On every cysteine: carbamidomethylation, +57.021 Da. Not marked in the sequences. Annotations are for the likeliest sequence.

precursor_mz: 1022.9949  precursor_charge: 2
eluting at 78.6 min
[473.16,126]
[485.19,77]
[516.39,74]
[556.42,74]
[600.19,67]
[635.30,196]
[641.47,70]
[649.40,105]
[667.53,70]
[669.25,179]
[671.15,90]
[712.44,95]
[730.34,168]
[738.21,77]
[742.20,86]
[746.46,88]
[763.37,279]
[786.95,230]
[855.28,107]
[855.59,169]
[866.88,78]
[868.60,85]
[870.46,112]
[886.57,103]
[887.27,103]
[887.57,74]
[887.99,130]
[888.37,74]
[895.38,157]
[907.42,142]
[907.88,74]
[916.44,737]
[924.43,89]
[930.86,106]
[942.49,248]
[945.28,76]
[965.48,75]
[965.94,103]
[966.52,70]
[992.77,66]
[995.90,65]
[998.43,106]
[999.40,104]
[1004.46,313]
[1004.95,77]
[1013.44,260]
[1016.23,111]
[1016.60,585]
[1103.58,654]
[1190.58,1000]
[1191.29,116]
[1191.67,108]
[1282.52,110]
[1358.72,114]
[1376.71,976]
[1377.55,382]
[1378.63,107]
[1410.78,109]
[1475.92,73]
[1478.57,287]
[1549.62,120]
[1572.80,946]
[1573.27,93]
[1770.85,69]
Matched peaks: 635.30 = y6, 763.37 = y7, 1016.60 = y10, 1103.58 = y11, 1190.58 = y12, 1376.71 = y13, 1475.92 = y14, 1572.80 = y15, 786.95 = y15 2+, 866.88 = y16 2+, 895.38 = y17 2+, 930.86 = y18 2+, 473.16 = b5, 669.25 = b7, 855.59 = b8, 942.49 = b9, 1282.52 = b13, 1410.78 = b14, 1770.85 = b17, 516.39 = y5-H2O, 746.46 = y7-NH3, 998.43 = y10-H2O, 1358.72 = y13-H2O, 886.57 = y17-H2O 2+, 924.43 = b9-H2O, 641.47 = a7, 1377.55 = y13 isotope
Call: IAAGCPVWSSPGVQTQMGAK
Chance of being right: 0.99
Alternative assignments: none
Error: -5.8 ppm
Cleavages seen: 12 of 19
Protein: DUF6815 domain-containing protein (AB1Y20_007613, A0AB34IVD7)
Taxon: Prymnesium parvum
Observed mass: 2043.975 Da
Stretches of unproven order: I1-A2, P11-V13, T15-M17, G18-K20

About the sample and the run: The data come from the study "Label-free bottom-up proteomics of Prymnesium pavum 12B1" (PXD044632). This one is from Prymnesium parvum. Sample conditions: strain: 12B1; material: lyophilized cell pellet; extract: tryptic peptides (urea/SDS lysate). Enzyme: trypsin. Mass spectrometer Orbitrap Fusion, fragmentation CID. Expect fragment mass errors of up to 0.5 m/z.